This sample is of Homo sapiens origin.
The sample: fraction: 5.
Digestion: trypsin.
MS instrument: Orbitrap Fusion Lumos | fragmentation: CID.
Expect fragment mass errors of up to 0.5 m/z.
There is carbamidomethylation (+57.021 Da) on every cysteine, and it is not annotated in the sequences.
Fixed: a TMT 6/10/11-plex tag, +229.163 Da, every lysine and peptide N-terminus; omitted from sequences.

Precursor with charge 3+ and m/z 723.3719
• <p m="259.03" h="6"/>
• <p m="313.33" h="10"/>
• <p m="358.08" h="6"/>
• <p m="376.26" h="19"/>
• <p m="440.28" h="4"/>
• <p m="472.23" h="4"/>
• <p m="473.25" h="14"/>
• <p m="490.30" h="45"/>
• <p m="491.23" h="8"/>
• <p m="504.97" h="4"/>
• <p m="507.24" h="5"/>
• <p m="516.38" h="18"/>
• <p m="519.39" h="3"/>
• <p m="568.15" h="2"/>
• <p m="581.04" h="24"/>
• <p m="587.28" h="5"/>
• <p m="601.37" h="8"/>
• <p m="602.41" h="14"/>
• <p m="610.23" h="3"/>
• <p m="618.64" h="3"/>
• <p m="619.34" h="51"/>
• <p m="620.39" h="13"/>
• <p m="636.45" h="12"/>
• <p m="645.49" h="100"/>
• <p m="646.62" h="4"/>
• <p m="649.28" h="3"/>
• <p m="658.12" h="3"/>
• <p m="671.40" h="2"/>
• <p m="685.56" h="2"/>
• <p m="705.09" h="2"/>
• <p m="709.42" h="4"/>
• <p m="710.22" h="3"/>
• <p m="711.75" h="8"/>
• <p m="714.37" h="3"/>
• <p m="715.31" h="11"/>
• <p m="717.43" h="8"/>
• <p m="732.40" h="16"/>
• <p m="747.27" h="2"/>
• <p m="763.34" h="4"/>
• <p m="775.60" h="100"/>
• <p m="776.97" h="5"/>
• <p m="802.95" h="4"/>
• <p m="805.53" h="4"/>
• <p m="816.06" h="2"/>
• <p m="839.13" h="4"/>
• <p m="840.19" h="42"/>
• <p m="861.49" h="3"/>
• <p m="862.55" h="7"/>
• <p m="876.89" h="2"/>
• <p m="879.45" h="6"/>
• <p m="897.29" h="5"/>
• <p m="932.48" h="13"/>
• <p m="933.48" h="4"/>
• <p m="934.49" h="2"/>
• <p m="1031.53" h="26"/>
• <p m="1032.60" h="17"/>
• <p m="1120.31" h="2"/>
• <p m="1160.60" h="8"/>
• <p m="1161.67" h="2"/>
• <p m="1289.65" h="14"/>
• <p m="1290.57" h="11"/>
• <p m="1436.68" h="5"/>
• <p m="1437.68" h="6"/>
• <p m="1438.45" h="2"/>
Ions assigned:
* 376.26 = y1 +K
* 490.30 = y2 +N
* 619.34 = y3 +E
* 732.40 = y4 +L
* 879.45 = y5 +F
* 504.97 = y6^2 +E
* 587.28 = b3 +DLE
* 932.48 = b6 +TDE
* 1031.53 = b7 +V
* 516.38 = b7^2
* 1160.60 = b8 +E
* 581.04 = b8^2
* 1289.65 = b9 +E
* 645.49 = b9^2
* 1436.68 = b10 +F
* 775.60 = b11^2 +L
* 840.19 = b12^2 +E
* 472.23 = y2-18
* 473.25 = y2-17
* 601.37 = y3-18
* 602.41 = y3-17
* 714.37 = y4-18
* 861.49 = y5-18
* 862.55 = y5-17
* 507.24 = b7-18^2
* 636.45 = b9-18^2
* 717.43 = parent-18^3
* 491.23 = y2 iso1
* 620.39 = y3 iso1
* 933.48 = b6 iso1
* 1032.60 = b7 iso1
* 1161.67 = b8 iso1
* 1290.57 = b9 iso1
Assignment: DLETDEVEEFLENK
Estimated confidence: very strong, 99%
Mods: only the fixed ones | Chemical formula: C89[13C]8H152N18[15N]2O35 | Calculated monoisotopic mass: 2167.0938 Da | Cleavages seen: 9 of 13 | Observed mass: 2167.094 Da